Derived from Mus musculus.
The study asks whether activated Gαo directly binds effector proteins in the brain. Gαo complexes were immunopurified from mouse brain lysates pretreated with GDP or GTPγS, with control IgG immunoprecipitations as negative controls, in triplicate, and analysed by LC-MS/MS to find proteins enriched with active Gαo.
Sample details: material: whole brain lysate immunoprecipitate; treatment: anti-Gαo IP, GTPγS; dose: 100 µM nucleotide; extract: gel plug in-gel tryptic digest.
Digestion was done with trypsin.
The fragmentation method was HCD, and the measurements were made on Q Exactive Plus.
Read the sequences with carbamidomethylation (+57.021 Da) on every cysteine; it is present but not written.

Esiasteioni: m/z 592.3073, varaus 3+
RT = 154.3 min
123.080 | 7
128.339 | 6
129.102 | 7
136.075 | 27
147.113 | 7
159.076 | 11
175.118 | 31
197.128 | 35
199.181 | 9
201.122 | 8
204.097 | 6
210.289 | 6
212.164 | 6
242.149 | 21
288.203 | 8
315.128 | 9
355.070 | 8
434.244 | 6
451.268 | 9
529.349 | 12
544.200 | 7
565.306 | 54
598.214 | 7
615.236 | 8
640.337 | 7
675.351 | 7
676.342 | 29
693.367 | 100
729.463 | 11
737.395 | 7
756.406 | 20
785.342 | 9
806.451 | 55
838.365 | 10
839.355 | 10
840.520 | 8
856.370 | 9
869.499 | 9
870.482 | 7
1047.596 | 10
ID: AGDGNEAIGALIQNYIR 99%
Modified residues: none
Molecular formula: C76H123N23O26
Error: -0.5 ppm
Protein match: Kinesin-like protein KIF21B (Kif21b, Q9QXL1)
Taxon: Mus musculus
Observed mass: 1773.900 Da
Fragment assignments: 693.367 -> y(5), 806.451 -> y(6), 565.306 -> y(4), 175.118 -> y(1), 676.342 -> y(5)-NH3, 136.075 -> immonium Y, 242.149 -> IQ internal, 839.355 -> b(10)-NH3, 838.365 -> b(10)-H2O, 1047.596 -> y(9), 315.128 -> NEA internal, 785.342 -> b(9), 451.268 -> y(3), 288.203 -> y(2), 615.236 -> b(7), 598.214 -> b(7)-NH3, 544.200 -> b(6), 434.244 -> y(3)-NH3